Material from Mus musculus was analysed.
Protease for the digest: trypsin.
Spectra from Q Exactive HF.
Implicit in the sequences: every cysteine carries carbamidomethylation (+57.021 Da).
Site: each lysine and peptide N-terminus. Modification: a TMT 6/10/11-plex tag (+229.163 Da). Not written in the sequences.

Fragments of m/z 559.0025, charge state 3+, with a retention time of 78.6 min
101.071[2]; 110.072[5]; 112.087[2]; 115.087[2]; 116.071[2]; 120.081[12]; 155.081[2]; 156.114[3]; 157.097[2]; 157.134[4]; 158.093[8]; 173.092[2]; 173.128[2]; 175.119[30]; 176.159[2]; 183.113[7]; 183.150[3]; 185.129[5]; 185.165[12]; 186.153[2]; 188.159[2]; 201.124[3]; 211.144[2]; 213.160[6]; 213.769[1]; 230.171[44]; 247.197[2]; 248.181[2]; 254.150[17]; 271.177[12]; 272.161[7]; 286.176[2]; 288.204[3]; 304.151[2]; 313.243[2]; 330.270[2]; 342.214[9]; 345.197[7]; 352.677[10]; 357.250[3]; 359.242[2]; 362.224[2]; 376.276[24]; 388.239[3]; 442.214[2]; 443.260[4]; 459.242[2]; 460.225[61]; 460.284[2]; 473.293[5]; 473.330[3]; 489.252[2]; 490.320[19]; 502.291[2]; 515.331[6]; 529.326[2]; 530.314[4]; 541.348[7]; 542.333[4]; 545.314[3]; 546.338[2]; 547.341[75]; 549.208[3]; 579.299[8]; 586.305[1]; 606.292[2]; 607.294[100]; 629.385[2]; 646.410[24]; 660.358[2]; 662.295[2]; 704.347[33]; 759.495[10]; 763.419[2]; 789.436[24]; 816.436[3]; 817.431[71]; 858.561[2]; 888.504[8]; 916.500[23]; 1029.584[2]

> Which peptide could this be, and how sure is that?
DDFPIVLVGNK - 0.99

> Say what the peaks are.
F immonium (120.081) | int VG (157.097) | int PI-CO (183.150) | int IV-CO (185.165) | int PI (211.144) | int IV (213.160) | cleaved tag (230.171) | b(1) (345.197) | y(1) (376.276) | b(2)-H2O (442.214) | b(2) (460.225) | y(2)-NH3 (473.293) | y(2) (490.320) | y(3)-NH3 (530.314) | y(3) (547.341) | a(3) (579.299) | b(3) (607.294) | y(4)-NH3 (629.385) | y(4) (646.410) | b(4) (704.347) | y(5) (759.495) | a(5) (789.436) | b(5) (817.431) | y(6) (858.561) | a(6) (888.504) | b(6) (916.500) | b(7) (1029.584)

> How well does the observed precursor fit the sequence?
That is an error of +5.9 ppm, since the calculated m/z is 558.9992.